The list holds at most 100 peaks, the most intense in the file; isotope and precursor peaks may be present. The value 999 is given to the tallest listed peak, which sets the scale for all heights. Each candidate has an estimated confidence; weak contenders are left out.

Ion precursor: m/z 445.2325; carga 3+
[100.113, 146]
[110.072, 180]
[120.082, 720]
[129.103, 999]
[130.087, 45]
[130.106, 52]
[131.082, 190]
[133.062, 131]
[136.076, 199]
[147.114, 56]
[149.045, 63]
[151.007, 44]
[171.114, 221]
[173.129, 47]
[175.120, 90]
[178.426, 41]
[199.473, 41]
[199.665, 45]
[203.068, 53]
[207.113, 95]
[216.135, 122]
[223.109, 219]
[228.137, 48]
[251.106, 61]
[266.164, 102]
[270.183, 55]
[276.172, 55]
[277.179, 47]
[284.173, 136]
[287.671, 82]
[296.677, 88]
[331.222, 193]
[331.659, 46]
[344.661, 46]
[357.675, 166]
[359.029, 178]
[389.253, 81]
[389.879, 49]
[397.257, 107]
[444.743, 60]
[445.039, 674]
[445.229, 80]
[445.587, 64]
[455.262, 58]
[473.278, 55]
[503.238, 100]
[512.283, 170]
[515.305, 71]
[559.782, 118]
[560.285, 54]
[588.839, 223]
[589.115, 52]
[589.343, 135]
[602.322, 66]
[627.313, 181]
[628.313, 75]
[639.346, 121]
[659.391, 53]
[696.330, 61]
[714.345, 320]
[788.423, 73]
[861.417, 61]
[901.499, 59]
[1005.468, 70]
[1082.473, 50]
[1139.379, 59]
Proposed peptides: {"SKLGSFSDDLHK": "99%"}
Molecular formula: C58H92N16O20
Precursor mass error: +6.2 ppm
Matched intensity: 49%
Bonds covered: 9 of 11
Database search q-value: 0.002
Source protein: Ciliary microtubule associated protein 1A (Cimap1a, Q920N1)
Species: Mus musculus
Precursor neutral mass: 1332.676 Da
Fragment ions:
  110.072 H immonium
  120.082 F immonium
  129.103 y1-H2O
  130.087 y1-NH3
  130.106 y1-H2O 13C
  147.114 y1
  216.135 b2
  228.137 b5-H2O^2+
  266.164 y2-H2O
  284.173 y2
  357.675 y6^2+
  397.257 y3
  445.229 p^3+
  455.262 b5-H2O
  473.278 b5
  503.238 y9^2+
  512.283 y4
  559.782 y10^2+
  560.285 y10^2+ 13C
  627.313 y5
  628.313 y5 13C
  696.330 y6-H2O
  714.345 y6
  861.417 y7
  1005.468 y9

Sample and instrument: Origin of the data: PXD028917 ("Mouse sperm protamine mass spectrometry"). The specimen is from Mus musculus. Recorded for this sample: material: sperm; extract: acid-extracted protein, gel band of protamine 1 and 2. The proteins had been digested by trypsin. The mass spectrometer was Q Exactive.